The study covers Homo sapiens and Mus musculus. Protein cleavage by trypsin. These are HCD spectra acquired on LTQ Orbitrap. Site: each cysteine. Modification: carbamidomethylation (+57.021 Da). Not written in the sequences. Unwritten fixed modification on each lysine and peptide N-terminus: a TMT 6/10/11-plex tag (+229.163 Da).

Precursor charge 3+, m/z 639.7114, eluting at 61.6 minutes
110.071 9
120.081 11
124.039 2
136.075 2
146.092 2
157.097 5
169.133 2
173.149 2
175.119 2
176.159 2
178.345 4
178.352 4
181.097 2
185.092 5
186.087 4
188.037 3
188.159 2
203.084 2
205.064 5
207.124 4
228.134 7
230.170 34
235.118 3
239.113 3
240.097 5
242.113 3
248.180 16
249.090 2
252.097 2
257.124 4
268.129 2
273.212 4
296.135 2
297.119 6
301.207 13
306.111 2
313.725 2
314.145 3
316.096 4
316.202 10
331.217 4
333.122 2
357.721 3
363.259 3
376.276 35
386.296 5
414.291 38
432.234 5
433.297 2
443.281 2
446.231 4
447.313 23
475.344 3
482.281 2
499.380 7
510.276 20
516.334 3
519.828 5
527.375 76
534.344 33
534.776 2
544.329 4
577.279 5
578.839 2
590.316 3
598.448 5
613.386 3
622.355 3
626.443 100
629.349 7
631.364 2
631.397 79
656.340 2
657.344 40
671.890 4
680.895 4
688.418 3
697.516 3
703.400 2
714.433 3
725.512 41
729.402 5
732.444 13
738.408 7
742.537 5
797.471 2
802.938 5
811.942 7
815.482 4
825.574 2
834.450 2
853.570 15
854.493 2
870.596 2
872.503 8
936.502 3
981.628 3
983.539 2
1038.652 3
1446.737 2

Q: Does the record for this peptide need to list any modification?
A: Yes. The peptide carries the following: oxidation on M9.

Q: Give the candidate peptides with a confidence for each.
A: ALIVVQQGM[Oxidation]TPSAK
P(correct): 0.99

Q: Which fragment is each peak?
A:
- 157.10: int(PS-CO)
- 185.09: int(PS)
- 186.09: int(QG)
- 205.06: int(GM[Oxidation])
- 228.13: int(VQ)
- 230.17: tag ion
- 249.09: int(M[Oxidation]T)
- 257.12: int(QQ)
- 273.21: a1+
- 301.21: b1+
- 306.11: int(GM[Oxidation]T)
- 314.15: int(QQG)
- 316.20: y4++
- 333.12: int(QGM[Oxidation])
- 357.72: y5-H2O++
- 376.28: y1+
- 386.30: a2+
- 414.29: b2+
- 447.31: y2+
- 499.38: a3+
- 516.33: y3-H2O+
- 527.38: b3+
- 534.34: y3+
- 598.45: a4+
- 613.39: y4-H2O+
- 626.44: b4+
- 631.40: y4+
- 697.52: a5+
- 714.43: y5-H2O+
- 725.51: b5+
- 732.44: y5+
- 815.48: y6-CH4SO+
- 825.57: a6+
- 853.57: b6+
- 872.50: y7-CH4SO+
- 936.50: y7+
- 981.63: b7+
- 1038.65: b8+

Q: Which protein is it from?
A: DNA-directed RNA polymerases I, II, and III subunit RPABC1 (POLR2E, P19388, Homo sapiens), residues 102 to 115 (not unique: other genes encoding it, 1).